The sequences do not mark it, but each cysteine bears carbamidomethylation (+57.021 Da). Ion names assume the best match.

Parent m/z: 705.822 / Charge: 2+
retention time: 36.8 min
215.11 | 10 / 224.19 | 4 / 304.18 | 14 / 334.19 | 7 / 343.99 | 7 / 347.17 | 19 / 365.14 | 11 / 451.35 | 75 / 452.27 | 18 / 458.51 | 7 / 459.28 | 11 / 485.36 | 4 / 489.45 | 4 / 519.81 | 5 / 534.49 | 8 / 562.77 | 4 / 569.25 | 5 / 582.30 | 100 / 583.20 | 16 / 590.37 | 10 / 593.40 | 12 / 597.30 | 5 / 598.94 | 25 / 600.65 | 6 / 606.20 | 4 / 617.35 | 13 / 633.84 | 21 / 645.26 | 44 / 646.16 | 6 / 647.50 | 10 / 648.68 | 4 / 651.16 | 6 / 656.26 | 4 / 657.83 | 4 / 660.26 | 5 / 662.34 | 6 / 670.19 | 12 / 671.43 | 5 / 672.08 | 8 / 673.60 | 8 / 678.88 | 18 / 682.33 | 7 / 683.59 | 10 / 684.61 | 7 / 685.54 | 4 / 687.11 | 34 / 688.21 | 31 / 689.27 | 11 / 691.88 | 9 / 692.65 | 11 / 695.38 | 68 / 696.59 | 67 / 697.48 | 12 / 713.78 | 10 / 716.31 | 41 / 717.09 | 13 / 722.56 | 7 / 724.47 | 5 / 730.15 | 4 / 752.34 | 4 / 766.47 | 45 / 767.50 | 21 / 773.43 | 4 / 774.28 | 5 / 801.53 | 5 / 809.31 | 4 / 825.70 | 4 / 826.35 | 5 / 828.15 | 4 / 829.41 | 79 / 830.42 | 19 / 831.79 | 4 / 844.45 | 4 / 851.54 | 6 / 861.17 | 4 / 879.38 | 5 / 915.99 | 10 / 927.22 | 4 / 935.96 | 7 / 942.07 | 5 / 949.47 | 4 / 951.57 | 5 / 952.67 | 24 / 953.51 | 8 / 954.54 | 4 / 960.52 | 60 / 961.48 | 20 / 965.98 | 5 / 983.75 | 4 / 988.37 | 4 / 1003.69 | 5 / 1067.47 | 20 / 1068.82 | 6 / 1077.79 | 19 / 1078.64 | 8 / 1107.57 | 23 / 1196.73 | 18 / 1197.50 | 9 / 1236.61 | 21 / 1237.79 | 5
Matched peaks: 304.18 y2, 451.35 y3, 582.30 y4, 695.38 y5, 766.47 y6, 952.67 y7, 1067.47 y8, 1196.73 y9, 598.94 y9²⁺, 215.11 b2, 459.28 b4, 645.26 b5, 716.31 b6, 829.41 b7, 960.52 b8, 1107.57 b9, 1236.61 b10, 617.35 a5, 452.27 y3 isotope, 583.20 y4 isotope, 646.16 b5 isotope, 767.50 y6 isotope, 830.42 b7 isotope, 953.51 y7 isotope, 961.48 b8 isotope, 1237.79 b10 isotope
ID: DVEDWAIMFER
Reliability: 99%
Mods: none; Elemental formula: C63H91N15O20S; Theoretical neutral mass: 1409.6286 Da; Backbone bonds with an ion: 9 of 10; Neutral mass: 1409.629 Da

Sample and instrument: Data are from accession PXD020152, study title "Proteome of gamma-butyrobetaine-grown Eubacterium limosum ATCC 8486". Sample origin: Eubacterium limosum. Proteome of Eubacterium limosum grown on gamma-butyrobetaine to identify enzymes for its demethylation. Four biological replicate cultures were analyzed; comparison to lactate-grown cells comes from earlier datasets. Sample conditions: strain: ATCC 8486; genome: CP019962.1; material: cells; treatment: gamma-butyrobetaine as growth substrate; dose: 50 mM; medium: defined anaerobic low salt medium. The digestion used trypsin. MS/MS acquired on Orbitrap Fusion. Fragment masses are of low resolution, good to about 0.5 m/z.